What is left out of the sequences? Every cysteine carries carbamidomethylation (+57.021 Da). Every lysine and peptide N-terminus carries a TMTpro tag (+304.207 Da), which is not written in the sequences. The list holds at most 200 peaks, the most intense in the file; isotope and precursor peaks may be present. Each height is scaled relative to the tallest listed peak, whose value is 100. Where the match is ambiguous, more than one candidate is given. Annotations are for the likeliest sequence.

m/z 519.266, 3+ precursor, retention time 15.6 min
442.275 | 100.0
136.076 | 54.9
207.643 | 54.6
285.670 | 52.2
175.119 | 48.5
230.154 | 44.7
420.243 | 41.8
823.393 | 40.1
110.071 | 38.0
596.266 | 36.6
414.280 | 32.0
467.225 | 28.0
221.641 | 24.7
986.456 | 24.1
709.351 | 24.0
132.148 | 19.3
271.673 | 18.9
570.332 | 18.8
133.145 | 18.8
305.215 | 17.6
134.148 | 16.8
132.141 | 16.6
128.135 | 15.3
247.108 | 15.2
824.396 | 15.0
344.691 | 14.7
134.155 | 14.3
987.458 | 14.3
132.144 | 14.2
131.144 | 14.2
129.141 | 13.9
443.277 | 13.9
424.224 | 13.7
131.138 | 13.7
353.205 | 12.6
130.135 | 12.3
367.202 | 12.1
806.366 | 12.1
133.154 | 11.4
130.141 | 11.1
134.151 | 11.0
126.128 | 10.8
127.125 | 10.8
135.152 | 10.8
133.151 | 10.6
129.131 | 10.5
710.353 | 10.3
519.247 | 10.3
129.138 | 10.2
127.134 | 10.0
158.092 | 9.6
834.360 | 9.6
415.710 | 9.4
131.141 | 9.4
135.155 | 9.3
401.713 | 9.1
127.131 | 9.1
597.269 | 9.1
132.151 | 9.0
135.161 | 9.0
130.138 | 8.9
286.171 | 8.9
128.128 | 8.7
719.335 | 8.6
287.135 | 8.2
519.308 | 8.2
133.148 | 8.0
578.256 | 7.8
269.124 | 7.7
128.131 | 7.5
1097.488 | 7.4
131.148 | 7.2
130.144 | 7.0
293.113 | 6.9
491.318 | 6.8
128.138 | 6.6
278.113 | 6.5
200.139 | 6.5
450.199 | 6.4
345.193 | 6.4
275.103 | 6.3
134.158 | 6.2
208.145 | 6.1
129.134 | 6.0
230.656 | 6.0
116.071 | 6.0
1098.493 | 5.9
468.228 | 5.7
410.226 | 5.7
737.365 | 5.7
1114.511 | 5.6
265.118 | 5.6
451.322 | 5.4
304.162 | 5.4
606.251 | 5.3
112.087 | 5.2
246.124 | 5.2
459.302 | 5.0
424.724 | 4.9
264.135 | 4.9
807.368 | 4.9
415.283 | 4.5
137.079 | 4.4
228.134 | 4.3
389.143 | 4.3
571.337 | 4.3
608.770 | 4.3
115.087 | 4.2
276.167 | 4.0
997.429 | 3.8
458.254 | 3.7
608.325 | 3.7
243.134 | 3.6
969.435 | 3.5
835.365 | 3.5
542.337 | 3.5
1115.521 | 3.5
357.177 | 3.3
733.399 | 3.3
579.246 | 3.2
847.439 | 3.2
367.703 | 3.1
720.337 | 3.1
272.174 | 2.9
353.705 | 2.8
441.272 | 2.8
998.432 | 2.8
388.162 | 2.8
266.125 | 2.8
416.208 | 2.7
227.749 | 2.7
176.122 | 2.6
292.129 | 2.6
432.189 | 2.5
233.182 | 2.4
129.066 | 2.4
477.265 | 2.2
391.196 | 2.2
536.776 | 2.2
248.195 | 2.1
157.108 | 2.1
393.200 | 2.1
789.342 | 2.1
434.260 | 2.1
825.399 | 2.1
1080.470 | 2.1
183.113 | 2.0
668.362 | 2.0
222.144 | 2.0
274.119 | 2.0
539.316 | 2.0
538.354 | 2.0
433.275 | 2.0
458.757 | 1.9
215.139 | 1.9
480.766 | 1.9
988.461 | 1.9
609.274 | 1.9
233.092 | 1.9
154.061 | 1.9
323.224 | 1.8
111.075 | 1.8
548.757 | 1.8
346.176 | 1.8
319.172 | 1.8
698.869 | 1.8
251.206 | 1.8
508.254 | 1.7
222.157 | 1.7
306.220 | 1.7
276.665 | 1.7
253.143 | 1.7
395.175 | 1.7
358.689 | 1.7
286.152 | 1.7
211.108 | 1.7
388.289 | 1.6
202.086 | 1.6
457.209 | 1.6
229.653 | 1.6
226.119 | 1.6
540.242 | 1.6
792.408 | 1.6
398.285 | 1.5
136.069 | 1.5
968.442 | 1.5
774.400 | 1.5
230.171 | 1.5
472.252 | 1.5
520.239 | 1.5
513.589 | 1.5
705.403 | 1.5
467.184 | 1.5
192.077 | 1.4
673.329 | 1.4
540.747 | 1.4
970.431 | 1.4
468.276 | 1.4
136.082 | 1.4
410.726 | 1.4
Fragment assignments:
y1 +R 175.12
y2 +E 304.16
y3 +Y 467.23
y4 +E 596.27
y5 +I 709.35
y6 +N 823.39
y7 +Y 986.46
y8 +Q 1114.51
b1 +H 442.28
b1(2+) 221.64
b2 +Q 570.33
b2(2+) 285.67
b3 +Y 733.40
b3(2+) 367.20
b4 +N 847.44
b4(2+) 424.22
b5(2+) +I 480.77
y1-18 157.11
y1-17 158.09
y2-18 286.15
y2-17 287.14
y3-17 450.20
y4-18 578.26
y4-17 579.25
y5-18(2+) 346.18
y6-17 806.37
y7-18 968.44
y7-17 969.44
y8-17 1097.49
y8-18(2+) 548.76
b2-18(2+) 276.67
b3-17(2+) 358.69
b4-17(2+) 415.71
b5-17(2+) 472.25
b6-17(2+) 536.78
a1 414.28
a2 542.34
a3 705.40
parent-17(3+) 513.59
internal NI-28 200.14
internal IE-28 215.14
internal NI 228.13
internal IE 243.13
internal QY-28 264.14
internal EY-28 265.12
internal EY-18 275.10
internal YN 278.11
internal QY 292.13
internal EY 293.11
internal NIE 357.18
internal YNI 391.20
internal YNIE 520.24
imm H 110.07
imm R-17 112.09
imm Y 136.08
intact tag 305.22
reporter 126.13
reporter 127.13
reporter 127.13
reporter 127.13
reporter 128.13
reporter 128.13
reporter 128.14
reporter 128.14
reporter 129.13
reporter 129.13
reporter 129.14
reporter 129.14
reporter 130.14
reporter 130.14
reporter 130.14
reporter 130.14
reporter 131.14
reporter 131.14
reporter 131.14
reporter 131.15
reporter 132.14
reporter 132.14
reporter 132.15
reporter 132.15
reporter 133.15
reporter 133.15
reporter 133.15
reporter 133.15
reporter 134.15
reporter 134.15
reporter 134.16
reporter 134.16
reporter 135.15
reporter 135.16
reporter 135.16
imm H M+1 111.08
imm Y M+1 137.08
y1 M+1 176.12
b1(2+) M+1 222.14
b2(2+) M+1 286.17
intact tag M+1 306.22
b3(2+) M+1 367.70
a1 M+1 415.28
b4-17(2+) M+1 416.21
b4(2+) M+1 424.72
b1 M+1 443.28
y3 M+1 468.23
b2 M+1 571.34
y4 M+1 597.27
y5 M+1 710.35
y6-17 M+1 807.37
y6 M+1 824.40
y6 M+2 825.40
y7-17 M+1 970.43
y7 M+1 987.46
y7 M+2 988.46
y8-17 M+1 1098.49
y8 M+1 1115.52
Hits: {"HQYNIEYER": "high, 99%"}
Modifications: only the fixed ones
Molecular formula: C63[13C]7H103N17[15N]2O21
Theoretical neutral mass: 1554.7751 Da
Explained intensity: 73%
Bonds covered: 8 of 8
From protein: General transcription factor IIF subunit 2 (GTF2F2, P13984)
Position in protein: 159-167
Protein's organism: Homo sapiens
Residues whose order the peaks leave open: none

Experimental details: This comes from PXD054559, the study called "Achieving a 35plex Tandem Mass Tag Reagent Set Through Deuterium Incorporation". The biological material was derived from Homo sapiens. Experimental condition: material: cells. Proteolytic enzyme: trypsin. Fragmentation was done with HCD.